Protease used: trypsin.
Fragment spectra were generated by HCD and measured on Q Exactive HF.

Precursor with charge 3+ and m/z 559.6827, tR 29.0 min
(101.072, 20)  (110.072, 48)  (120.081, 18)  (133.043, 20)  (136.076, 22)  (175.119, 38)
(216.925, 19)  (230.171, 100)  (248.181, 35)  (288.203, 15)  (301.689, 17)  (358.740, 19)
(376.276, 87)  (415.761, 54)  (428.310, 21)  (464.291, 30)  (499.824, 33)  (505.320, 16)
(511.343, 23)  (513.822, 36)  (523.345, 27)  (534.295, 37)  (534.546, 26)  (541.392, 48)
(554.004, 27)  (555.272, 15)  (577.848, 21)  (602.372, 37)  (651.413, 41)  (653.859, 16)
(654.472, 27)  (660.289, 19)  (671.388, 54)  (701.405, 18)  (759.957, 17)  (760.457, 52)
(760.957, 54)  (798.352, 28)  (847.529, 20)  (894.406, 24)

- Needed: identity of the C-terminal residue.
  The residue is lysine (K).

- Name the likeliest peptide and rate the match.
  - [TMT6plex]-K[TMT6plex]ENPVQFK[TMT6plex]: very strong, 99%

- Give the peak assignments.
  376.28 (y1); 523.35 (y2); 847.53 (y5); 358.74 (b2^2); 415.76 (b3^2); 464.29 (b4^2); 513.82 (b5^2); 577.85 (b6^2); 554.00 (parent-17^3); 101.07 (Q immonium); 120.08 (F immonium); 230.17 (whole tag)